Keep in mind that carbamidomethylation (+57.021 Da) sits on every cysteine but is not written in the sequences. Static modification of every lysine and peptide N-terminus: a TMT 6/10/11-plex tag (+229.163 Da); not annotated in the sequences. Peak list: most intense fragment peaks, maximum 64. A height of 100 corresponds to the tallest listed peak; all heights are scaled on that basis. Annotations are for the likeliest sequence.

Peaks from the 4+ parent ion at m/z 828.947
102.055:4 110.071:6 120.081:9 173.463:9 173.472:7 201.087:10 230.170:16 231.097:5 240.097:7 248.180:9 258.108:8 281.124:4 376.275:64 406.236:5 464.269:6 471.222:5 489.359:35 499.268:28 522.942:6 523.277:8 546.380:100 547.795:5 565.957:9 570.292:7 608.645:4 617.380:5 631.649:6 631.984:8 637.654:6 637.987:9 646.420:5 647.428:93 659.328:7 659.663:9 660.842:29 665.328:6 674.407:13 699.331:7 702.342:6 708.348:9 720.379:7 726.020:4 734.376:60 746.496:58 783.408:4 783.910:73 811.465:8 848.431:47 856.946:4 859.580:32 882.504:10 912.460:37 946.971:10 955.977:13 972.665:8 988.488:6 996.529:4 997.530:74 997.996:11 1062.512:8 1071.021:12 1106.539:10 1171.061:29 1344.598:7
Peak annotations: 102.055 (immonium E), 110.071 (immonium H), 120.081 (immonium F), 201.087 (internal-EA), 230.170 (cleaved tag), 231.097 (internal-TE), 240.097 (internal-EQ-H2O), 258.108 (internal-EQ), 376.275 (y(1)), 406.236 (b(5)²⁺), 464.269 (b(2)), 471.222 (internal-PPEF), 489.359 (y(2)), 499.268 (b(7)²⁺), 546.380 (y(3)), 547.795 (b(8)²⁺), 570.292 (internal-PPEFV), 647.428 (y(4)), 660.842 (b(10)²⁺), 674.407 (b(4)), 699.331 (internal-PPEFVE), 734.376 (b(11)²⁺), 746.496 (y(5)), 783.910 (b(12)²⁺), 811.465 (b(5)), 848.431 (b(13)²⁺), 859.580 (y(6)), 882.504 (b(6)), 912.460 (b(14)²⁺), 946.971 (b(15)-H2O²⁺), 955.977 (b(15)²⁺), 972.665 (y(7)), 997.530 (b(7)), 997.996 (b(16)-NH3²⁺), 1062.512 (b(17)-NH3²⁺), 1071.021 (b(17)²⁺), 1106.539 (b(18)²⁺), 1171.061 (b(19)²⁺)
Match: YAPIHADPPEFVEQSTEAEILVTGIK 99%
Matched intensity: 85% | Backbone bonds with an ion: 21 of 25 | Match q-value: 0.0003 | Source protein: ATP synthase subunit beta (CTHT_0006240, G0RYC9) | Protein positions: 156-181 | Protein's organism: Chaetomium thermophilum | Measured neutral mass: 3311.759 Da

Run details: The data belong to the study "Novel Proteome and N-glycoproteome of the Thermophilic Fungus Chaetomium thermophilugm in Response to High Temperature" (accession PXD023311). Taxonomy: Thermochaetoides thermophila. Sample details: strain: CGMCC 3.17990; material: mycelium; medium: CCM medium; time: 3 days growth; temperature: 30, 50 and 55 °C mixed in one TMT set; fraction: 13. The proteins had been digested by trypsin. MS/MS on Q Exactive Plus, fragmentation by HCD.